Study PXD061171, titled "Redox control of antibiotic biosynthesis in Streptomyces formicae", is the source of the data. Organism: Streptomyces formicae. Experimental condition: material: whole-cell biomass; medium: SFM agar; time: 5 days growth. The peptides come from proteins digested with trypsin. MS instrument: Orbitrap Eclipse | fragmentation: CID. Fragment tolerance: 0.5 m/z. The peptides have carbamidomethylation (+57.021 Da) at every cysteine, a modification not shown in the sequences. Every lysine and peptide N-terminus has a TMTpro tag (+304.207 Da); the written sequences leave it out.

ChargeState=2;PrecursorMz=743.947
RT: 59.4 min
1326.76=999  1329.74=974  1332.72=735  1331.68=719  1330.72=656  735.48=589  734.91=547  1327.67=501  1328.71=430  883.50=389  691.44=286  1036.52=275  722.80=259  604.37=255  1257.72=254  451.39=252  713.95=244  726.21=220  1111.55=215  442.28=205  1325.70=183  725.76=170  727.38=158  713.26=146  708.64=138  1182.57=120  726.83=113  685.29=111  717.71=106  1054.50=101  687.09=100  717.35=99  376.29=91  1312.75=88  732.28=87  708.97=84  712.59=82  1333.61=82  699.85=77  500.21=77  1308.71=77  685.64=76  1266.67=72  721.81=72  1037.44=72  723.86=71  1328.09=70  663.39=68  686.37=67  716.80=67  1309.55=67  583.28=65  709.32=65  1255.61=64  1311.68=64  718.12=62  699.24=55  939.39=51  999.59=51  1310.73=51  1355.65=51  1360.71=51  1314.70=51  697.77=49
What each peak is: 451.39 [y1 +K]; 727.38 [y3 +FE]; 883.50 [y4 +R]; 442.28 [y4^2+]; 1111.55 [y6 +LD]; 376.29 [b1 +A]; 604.37 [b3 +LD]; 1036.52 [b6 +RFE]; 709.32 [y3-H2O]; 734.91 [parent-H2O^2+]; 1037.44 [b6 M+1]
Candidates:
1. ALDRFEK | 98%
Elemental formula: C55[13C]14H113N13[15N]4O18 | Calculated monoisotopic mass: 1485.8801 Da | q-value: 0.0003 | Organism: Streptomyces formicae | Order not shown by the fragments: L2-D3, F5-E6